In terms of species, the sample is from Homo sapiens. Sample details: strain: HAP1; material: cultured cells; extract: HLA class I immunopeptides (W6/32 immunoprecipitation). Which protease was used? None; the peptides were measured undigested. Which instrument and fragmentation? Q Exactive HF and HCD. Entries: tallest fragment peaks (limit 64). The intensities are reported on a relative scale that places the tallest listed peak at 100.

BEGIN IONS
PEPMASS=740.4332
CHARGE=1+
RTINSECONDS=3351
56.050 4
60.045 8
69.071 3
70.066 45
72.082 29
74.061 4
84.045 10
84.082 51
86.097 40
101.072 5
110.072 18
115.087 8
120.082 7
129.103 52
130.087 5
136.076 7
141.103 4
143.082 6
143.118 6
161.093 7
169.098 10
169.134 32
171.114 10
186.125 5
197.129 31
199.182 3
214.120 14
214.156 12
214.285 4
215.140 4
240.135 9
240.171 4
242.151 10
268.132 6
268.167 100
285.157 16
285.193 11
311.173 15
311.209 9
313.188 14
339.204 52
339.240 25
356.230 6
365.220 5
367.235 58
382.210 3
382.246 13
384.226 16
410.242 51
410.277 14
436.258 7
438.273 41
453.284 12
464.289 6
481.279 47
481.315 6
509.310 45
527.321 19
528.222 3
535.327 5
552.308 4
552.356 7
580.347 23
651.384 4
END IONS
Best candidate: PVAVAAAAA
Confidence: 0.35
Could also be: AAAPVAVAA 0.20; APVAVAAAA 0.20; PVAAAAVAA 0.10
More than one sequence is compatible with the scan.
Neutral mass: 739.426 Da
Annotation (first sequence):
70.066 immonium P
72.082 immonium V
143.082 y2-H2O
161.093 y2
169.134 a2
197.129 b2
214.120 y3-H2O
240.171 a3
242.151 int AVA
268.167 b3
285.157 y4-H2O
313.188 int AVAA
339.240 a4
367.235 b4
410.277 a5
438.273 b5
481.315 a6
509.310 b6
552.356 a7
580.347 b7
651.384 b8